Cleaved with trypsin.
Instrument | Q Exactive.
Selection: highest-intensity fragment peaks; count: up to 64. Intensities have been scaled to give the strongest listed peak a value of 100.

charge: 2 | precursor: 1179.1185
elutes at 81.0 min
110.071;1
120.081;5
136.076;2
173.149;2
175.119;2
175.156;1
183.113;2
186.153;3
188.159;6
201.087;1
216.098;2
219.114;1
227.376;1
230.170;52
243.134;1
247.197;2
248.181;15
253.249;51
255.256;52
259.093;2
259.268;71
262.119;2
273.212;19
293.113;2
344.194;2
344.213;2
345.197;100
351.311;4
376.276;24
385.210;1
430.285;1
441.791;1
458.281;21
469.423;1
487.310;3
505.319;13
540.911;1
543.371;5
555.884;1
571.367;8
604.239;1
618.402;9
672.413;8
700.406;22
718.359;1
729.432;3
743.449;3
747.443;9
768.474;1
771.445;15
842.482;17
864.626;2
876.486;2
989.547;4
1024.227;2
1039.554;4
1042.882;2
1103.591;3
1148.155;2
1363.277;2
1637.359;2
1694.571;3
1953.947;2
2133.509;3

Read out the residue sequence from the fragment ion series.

The precursor m/z of 1179.1185 at charge 2+ translates to a neutral mass of 2356.222 Da.

With water plus a proton (19.018) as the starting point, the y ladder from the C-terminus reads:
y1 376.276: +357.258 = K(+229.16)
y2 505.319: +129.043 = E
y3 618.402: +113.083 = L/I
y4 747.443: +129.041 = E
y5 876.486: +129.043 = E
y6 1039.554: +163.068 = Y
Taking the last y ion from MH+ leaves 1317.68 = a gap that this step does not resolve

From a start of one proton (1.007), the b ions read from the N-terminal end:
b1 345.197: +344.190 = maybe D, after taking off the terminal +229.16
b2 458.281: +113.084 = L/I
b3 571.367: +113.086 = L/I
b4 700.406: +129.039 = E
b5 771.445: +71.039 = A
b6 842.482: +71.037 = A
b7 989.547: +147.065 = F
b8 1103.591: +114.044 = N

From b 1103.591, y 1039.554 and the neutral mass: 215.09 = maybe N + T, or Q + S; order not shown

That gives <gap 344.190>LLEAAFN<gap 215.09>YEELEK(+229.16); these steps do not settle the rest. L = Leu or Ile.

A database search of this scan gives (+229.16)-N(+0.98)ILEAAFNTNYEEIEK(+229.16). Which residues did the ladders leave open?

The gap of 344.190 is (+229.16)-N(+0.98), calculated 344.190.
The gap of 215.09 is TN, calculated 215.091.
The whole peptide comes to 2356.220 Da, against 2356.222 measured.

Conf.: secure, 99%
Identified fragments:
- b(1), 345.197
- tag ion, 230.170
- y(1), 376.276
- b(4), 700.406
- b(2), 458.281
- b(6), 842.482
- b(5), 771.445
- y(2), 505.319
- y(3), 618.402
- y(4), 747.443
- b(3), 571.367
- a(4), 672.413
- imm. F, 120.081
- a(3), 543.371
- y(6), 1039.554
- b(7), 989.547
- b(8), 1103.591
- y(2)-H2O, 487.310
- a(5), 743.449
- y(4)-H2O, 729.432
- y(5), 876.486
- internal NT, 216.098
- internal YE, 293.113
- imm. Y, 136.076
- internal FN, 262.119
- internal EE, 259.093
- internal LE, 243.134
- internal LEAA, 385.210
- a(2), 430.285
- internal EA, 201.087
- internal AF, 219.114